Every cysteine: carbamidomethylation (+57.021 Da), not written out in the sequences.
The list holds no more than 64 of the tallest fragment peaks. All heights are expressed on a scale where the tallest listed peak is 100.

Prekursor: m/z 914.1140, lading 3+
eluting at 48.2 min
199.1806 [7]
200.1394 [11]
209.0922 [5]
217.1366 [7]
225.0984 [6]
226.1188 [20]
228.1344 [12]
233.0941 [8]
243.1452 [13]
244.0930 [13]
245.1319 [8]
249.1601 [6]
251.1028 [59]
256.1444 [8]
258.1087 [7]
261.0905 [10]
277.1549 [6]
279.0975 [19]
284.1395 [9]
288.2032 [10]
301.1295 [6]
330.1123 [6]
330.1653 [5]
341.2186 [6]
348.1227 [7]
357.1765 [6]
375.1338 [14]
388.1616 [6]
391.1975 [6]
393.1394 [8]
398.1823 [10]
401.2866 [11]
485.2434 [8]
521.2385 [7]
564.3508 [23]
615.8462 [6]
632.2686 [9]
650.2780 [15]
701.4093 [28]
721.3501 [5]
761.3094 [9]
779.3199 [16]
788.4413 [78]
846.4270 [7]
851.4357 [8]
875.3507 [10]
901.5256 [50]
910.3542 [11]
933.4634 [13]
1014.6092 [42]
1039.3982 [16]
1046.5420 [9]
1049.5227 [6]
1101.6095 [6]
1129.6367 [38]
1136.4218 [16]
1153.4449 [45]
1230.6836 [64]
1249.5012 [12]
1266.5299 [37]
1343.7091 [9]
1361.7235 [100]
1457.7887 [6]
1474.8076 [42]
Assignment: DYNKEEMENIIMTDLLSHYILR
Chance of being right: 99%
Chemical formula: C120H190N30O39S2 | Calculated mass: 2739.3248 Da | Mass error: -1.7 ppm | Matched intensity: 87% | Taxon: Plasmodium falciparum | Measured neutral mass: 2739.320 Da | Order taken from the database: D1-Y2, L21-R22
Peak assignments:
1361.7235	y11+
788.4413	y6+
1230.6836	y10+
251.1028	a2+
901.5256	y7+
1153.4449	b9+
1474.8076	y12+
1014.6092	y8+
1129.6367	y9+
1266.5299	b10+
701.4093	y5+
564.3508	y4+
279.0975	b2+
1136.4218	b9-NH3+
779.3199	b6+
1039.3982	b8+
650.2780	b5+
375.1338	b3-H2O+
244.0930	internal EN
243.1452	internal NK
228.1344	internal NI
1249.5012	b10-NH3+
910.3542	b7+
200.1394	internal NI-CO
401.2866	y3+
288.2032	y2+
261.0905	internal EM
761.3094	b6-H2O+
1343.7091	y11-H2O+
632.2686	b5-H2O+
233.0941	internal MT
393.1394	b3+
245.1319	internal IM
348.1227	internal MTD
521.2385	b4+
217.1366	internal IM-CO
341.2186	internal NII
225.0984	internal SH
277.1549	internal YI
330.1123	internal MTD-H2O
249.1601	internal YI-CO
357.1765	internal ENI
388.1616	internal SHY
615.8462	y10++
301.1295	internal HY
1457.7887	y12-NH3+
330.1653	internal TDL

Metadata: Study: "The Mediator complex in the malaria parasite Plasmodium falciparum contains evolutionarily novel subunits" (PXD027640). Species of origin: Plasmodium falciparum 3D7. enzyme=trypsin. The peptides were measured on Q Exactive.